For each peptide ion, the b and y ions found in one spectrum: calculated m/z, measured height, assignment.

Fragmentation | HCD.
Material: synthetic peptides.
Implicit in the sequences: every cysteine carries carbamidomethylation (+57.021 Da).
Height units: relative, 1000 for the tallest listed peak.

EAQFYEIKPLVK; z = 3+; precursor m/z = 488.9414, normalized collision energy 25
147.1128 <70> y1
201.0870 <30> b2
246.1812 <20> y2
292.7101 <30> y5^2
349.2522 <70> y6^2
413.7735 <210> y7^2
456.3181 <130> y4
495.3051 <720> y8^2
568.8394 <1000> y9^2
584.4130 <80> y5
632.8687 <160> y10^2
668.3872 <40> y11^2
697.4971 <90> y6
826.5397 <80> y7
989.6030 <20> y8

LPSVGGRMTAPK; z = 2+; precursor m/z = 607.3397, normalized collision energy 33
147.1128 <174> y1
211.1441 <72> b2
244.1656 <319> y2
298.1761 <58> b3
315.2027 <29> y3
458.7553 <29> y9^2
502.2713 <87> y10^2
534.2869 <29> b11^2
550.7977 <1000> y11^2
760.4134 <43> y7
817.4349 <232> y8
899.4767 <43> b9
916.5033 <101> y9
970.5139 <203> b10
1003.5353 <304> y10
1100.5881 <58> y11

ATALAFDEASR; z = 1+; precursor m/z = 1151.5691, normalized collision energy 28
175.1190 <200> y1
244.1292 <10> b3
262.1510 <40> y2
333.1881 <280> y3
357.2133 <60> b4
428.2504 <100> b5
462.2307 <1000> y4
575.3188 <50> b6
577.2576 <60> y5
690.3457 <40> b7
724.3260 <30> y6
795.3632 <40> y7
819.3883 <60> b8
890.4254 <50> b9
908.4472 <30> y8
977.4575 <10> b10
979.4843 <40> y9

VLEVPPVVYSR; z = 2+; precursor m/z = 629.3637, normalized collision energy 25
213.1598 <240> b2
342.2024 <450> b3
409.2320 <460> y7^2
425.2143 <10> y3
441.2708 <170> b4
458.7662 <30> y8^2
524.2827 <10> y4
720.4039 <50> y6
817.4567 <1000> y7
916.5251 <110> y8
1045.5676 <230> y9

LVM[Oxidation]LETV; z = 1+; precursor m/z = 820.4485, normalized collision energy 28
219.1339 <50> y2
360.1952 <1000> b3
461.2606 <50> y4
473.2792 <510> b4
602.3218 <980> b5
608.2960 <230> y5
703.3695 <630> b6
707.3644 <110> y6

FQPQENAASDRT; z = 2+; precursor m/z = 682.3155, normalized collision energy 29
276.1343 <280> b2
276.1666 <40> y2
478.2256 <40> y4
496.2256 <20> y9^2
544.7520 <1000> y10^2
549.2627 <60> y5
620.2998 <40> y6
734.3428 <70> y7
863.3854 <110> y8
991.4439 <40> y9
1088.4967 <600> y10

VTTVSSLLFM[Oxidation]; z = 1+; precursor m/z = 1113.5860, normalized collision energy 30
166.0532 <360> y1
201.1234 <170> b2
302.1711 <70> b3
313.1216 <1000> y2
401.2395 <370> b4
426.2057 <290> y3
488.2715 <120> b5
539.2898 <370> y4
575.3035 <80> b6

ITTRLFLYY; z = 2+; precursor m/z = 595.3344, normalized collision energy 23
182.0812 <540> y1
215.1390 <70> b2
345.1445 <630> y2
366.7238 <20> b6^2
423.2658 <90> b7^2
458.2286 <60> y3
472.2878 <30> b4
504.7975 <200> b8^2
585.3719 <60> b5
605.2970 <20> y4
732.4403 <230> b6
845.5244 <1000> b7
975.5298 <140> y7
1008.5877 <730> b8
1076.5775 <70> y8

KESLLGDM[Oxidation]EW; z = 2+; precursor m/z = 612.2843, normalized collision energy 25
205.0972 <560> y1
258.1448 <60> b2
334.1397 <90> y2
345.1768 <60> b3
445.7180 <70> b8^2
458.2609 <210> b4
481.1751 <100> y3
510.2393 <100> b9^2
571.3450 <680> b5
596.2021 <40> y4
628.3665 <80> b6
653.2236 <280> y5
743.3934 <190> b7
766.3076 <210> y6
879.3917 <40> y7
890.4288 <300> b8
966.4237 <30> y8
1019.4714 <1000> b9

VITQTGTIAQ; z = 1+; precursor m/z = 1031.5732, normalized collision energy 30
147.0764 <275> y1
213.1598 <900> b2
218.1135 <725> y2
314.2074 <425> b3
331.1976 <125> y3
432.2453 <100> y4
442.2660 <550> b4
543.3137 <1000> b5
590.3144 <450> y6
600.3351 <325> b6
701.3828 <650> b7
718.3730 <125> y7
814.4669 <175> b8
819.4207 <100> y8
885.5040 <100> b9